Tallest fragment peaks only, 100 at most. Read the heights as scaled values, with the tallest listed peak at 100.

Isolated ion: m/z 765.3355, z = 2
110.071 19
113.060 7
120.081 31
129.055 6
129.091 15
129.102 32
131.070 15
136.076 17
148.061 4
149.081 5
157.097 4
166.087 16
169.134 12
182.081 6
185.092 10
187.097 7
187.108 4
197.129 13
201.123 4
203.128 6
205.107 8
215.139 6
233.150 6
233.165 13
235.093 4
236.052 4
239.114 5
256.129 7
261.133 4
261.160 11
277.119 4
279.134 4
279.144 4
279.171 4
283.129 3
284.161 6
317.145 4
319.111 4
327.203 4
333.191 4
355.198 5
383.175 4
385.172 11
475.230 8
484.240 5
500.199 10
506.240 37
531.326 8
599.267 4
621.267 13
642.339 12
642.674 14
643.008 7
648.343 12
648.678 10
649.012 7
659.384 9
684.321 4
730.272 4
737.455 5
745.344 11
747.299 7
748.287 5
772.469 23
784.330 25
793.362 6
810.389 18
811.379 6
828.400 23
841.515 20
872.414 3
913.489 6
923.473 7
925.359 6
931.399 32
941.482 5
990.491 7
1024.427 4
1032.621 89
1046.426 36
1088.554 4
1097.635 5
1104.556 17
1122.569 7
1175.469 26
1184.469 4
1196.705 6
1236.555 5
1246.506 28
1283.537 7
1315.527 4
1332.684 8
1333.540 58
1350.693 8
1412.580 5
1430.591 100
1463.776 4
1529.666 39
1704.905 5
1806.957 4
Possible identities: {"VPSAEDFYDCRVE": 0.99}
Theoretical neutral mass: 1528.6504 Da; Cleavages seen: 11 of 12; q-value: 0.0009; Species: Homo sapiens
Labelled peaks:
120.081,imm(F)
136.076,imm(Y)
148.061,y1
169.134,a2
197.129,b2
256.129,int(PSA)
284.161,b3
327.203,a4
355.198,b4
385.172,int(PSAE)
484.240,b5
500.199,int(PSAED)
506.240,y4
599.267,b6
621.267,y5
784.330,y6
931.399,y7
1024.427,b9
1046.426,y8
1175.469,y9
1246.506,y10
1283.537,b11
1315.527,y11-H2O
1333.540,y11
1412.580,y12-H2O
1430.591,y12
1529.666,precursor

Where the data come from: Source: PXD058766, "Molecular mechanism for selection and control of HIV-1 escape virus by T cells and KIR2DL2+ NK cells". Organisms in this study: Homo sapiens and Human immunodeficiency virus 1. Recorded for this sample: strain: CD4.221-C*12:02; material: B lymphoblastoid cells; treatment: HIV-1 NL4-3 PolV472A infection; genotype: virus Pol V472A mutant; time: 3 days post infection; extract: HLA class I peptides (W6/32 immunoprecipitation); fraction: even fraction pool. A protease was not used on the sample before the peptides were measured. The instrument used was Q Exactive HF.